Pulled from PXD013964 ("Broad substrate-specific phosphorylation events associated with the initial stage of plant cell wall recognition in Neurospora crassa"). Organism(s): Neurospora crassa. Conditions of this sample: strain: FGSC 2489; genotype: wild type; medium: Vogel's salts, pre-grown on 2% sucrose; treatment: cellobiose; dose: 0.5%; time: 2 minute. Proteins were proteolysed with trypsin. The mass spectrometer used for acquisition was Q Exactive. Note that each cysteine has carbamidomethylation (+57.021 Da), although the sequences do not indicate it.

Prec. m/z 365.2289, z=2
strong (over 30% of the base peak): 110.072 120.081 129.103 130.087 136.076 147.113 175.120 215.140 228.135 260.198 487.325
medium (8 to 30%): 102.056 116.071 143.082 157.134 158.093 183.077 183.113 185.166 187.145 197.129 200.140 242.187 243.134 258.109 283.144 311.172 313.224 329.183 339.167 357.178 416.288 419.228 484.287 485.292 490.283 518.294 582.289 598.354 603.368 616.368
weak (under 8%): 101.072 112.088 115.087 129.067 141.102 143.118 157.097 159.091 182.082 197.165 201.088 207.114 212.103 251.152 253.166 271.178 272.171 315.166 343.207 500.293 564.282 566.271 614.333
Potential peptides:
- IEAGVIK [0.95]
Mass error: +0.0 ppm
Share of listed intensity explained: 46%
From protein: Elongation factor 1-alpha (NCU04790, V5IKU8)
Position in protein: 547-553
Taxon: Neurospora crassa
Peak identities: [(147.113, "y1"), (260.198, "y2"), (416.288, "y4"), (487.325, "y5"), (616.368, "y6"), (243.134, "b2"), (129.103, "y1-18"), (130.087, "y1-17"), (242.187, "y2-18"), (598.354, "y6-18"), (215.140, "a2"), (228.135, "internal AGV"), (258.109, "internal EAG"), (357.178, "internal EAGV"), (102.056, "imm(E)")]